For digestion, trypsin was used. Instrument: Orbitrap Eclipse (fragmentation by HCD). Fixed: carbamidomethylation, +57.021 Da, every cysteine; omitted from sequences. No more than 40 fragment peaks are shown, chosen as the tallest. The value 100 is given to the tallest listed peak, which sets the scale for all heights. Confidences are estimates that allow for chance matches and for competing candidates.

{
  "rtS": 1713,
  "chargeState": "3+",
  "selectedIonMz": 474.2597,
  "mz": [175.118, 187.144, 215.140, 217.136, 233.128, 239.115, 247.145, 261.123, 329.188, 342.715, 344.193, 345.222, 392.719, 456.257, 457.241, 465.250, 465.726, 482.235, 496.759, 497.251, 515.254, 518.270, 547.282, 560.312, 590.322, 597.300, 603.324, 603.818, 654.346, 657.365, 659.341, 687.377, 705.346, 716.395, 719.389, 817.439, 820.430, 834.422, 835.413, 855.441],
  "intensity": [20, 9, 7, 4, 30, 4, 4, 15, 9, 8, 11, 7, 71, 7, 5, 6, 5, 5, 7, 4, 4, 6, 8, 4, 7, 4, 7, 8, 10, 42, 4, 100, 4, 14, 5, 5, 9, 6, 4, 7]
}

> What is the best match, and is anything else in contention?
- LTLTHSHINGATR: 0.99

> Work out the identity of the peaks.
m/z 175.118: y1
m/z 187.144: a2
m/z 215.140: b2
m/z 329.188: y3-18
m/z 496.759: y9^2
m/z 518.270: y5
m/z 547.282: y10^2
m/z 603.818: y11^2
m/z 654.346: y12^2
m/z 855.441: y8

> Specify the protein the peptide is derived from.
E3 ubiquitin/ISG15 ligase TRIM25 (I79_003959, G3H1D2), residues 749 to 761 (not unique: other genes encoding it, 1).

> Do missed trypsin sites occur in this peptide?
Zero.

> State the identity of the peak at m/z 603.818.
The ion y11^2 gives the peak at m/z 603.818; it corresponds to the last 11 residues (LTHSHINGATR), charge 2+.

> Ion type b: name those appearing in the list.
b2.